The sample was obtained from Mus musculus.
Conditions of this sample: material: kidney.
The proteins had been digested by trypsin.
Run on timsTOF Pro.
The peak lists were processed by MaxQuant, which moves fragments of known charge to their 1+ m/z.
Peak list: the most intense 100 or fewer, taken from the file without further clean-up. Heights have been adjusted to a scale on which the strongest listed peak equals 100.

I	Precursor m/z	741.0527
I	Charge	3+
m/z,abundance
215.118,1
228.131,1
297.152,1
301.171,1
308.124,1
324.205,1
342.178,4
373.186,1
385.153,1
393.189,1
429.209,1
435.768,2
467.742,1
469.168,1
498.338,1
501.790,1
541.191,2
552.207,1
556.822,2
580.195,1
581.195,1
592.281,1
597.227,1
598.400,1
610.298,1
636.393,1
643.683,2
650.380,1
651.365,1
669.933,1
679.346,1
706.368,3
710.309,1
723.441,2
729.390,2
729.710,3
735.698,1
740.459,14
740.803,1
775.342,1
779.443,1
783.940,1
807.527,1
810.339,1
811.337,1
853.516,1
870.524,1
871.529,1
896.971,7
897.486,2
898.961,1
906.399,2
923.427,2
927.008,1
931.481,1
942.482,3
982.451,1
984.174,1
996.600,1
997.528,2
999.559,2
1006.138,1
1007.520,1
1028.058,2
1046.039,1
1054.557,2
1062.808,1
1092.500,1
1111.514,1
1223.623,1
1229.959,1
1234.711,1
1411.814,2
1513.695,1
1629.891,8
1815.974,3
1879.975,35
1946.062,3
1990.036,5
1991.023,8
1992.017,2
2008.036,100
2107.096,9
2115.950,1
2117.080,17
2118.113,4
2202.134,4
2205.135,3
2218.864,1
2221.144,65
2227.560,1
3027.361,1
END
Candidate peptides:
1. NVQSYW(diox)IWLEPM(ox)KPIIR (good)
Modified residues: dioxidation on W6 and oxidation on M12
Monoisotopic mass: 2220.1401 Da
Precursor error: -1.7 ppm
Backbone bonds with an ion: 11 of 16
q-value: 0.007
Taxon: Mus musculus
Order taken from the database: P11-K13, P14-R17
Fragment ions: 498.338 y4; 870.524 y7; 435.768 y7^2+; 999.559 y8; 556.822 y9^2+; 1411.814 y11; 1629.891 y12; 896.971 y13^2+; 1879.975 y14; 2008.036 y15; 2107.096 y16; 342.178 b3; 429.209 b4; 592.281 b5; 810.339 b6; 923.427 b7; 1815.974 y14-CH4SO; 931.481 y14-H2O^2+; 1990.036 y15-H2O; 1991.023 y15-NH3; 906.399 b7-NH3; 1092.500 b8-NH3; 2221.144 prec; 597.227 int. QSYW(diox); 1992.017 y15-NH3 M+1